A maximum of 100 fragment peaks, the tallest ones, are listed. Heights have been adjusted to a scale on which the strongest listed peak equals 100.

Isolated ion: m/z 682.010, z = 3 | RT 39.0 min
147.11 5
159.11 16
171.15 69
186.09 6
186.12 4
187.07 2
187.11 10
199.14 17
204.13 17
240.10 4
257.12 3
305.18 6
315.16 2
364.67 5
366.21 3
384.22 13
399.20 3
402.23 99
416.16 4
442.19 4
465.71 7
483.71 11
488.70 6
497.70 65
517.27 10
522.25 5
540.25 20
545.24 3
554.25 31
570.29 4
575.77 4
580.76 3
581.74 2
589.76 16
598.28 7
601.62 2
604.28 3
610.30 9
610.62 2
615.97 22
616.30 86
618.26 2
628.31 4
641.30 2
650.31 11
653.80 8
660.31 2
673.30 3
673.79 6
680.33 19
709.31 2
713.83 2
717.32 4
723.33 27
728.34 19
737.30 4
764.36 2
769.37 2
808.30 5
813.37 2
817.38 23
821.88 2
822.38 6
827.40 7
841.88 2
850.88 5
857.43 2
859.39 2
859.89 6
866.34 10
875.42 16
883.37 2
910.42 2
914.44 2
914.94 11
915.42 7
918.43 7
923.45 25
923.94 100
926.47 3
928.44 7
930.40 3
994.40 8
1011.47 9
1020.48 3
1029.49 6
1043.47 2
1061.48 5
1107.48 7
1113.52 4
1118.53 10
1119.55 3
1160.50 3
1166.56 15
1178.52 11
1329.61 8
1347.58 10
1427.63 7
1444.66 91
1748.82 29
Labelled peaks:
- 147.11: y1 +K
- 204.13: y2 +G
- 305.18: y3 +T
- 402.23: y4 +P
- 517.27: y5 +D
- 680.33: y6 +Y
- 817.38: y7 +H
- 918.43: y8 +T
- 1748.82: y15
- 923.45: y16(2+) +P
- 615.97: y16(3+)
- 199.14: b2 +VV
- 926.47: b8
- 186.12: y2-H2O
- 187.11: y2-NH3
- 384.22: y4-H2O
- 914.44: y16-H2O(2+)
- 914.94: y16-NH3(2+)
- 813.37: b14-NH3(2+)
- 171.15: a2
- 416.16: internal HYD
- 728.34: internal PPDRFD
Putative peptide: VVPPDRFDVTTHYDPTGK - confident, 99%
Theoretical neutral mass: 2043.0062 Da | Bonds covered: 11 of 17 | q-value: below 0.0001 | Observed mass: 2043.008 Da | Stretches of unproven order: P4-D8, V9-T10

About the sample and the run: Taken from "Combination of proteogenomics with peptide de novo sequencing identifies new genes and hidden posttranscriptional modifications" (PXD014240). The sample was obtained from Sordaria macrospora. Sample details: strain: R19027 (wild type); genotype: wild type; genome: PRJNA391581; material: mycelium; time: 7 days; medium: BMM liquid medium; method: trypsin digestion, pH 8. Protease for the digest: trypsin.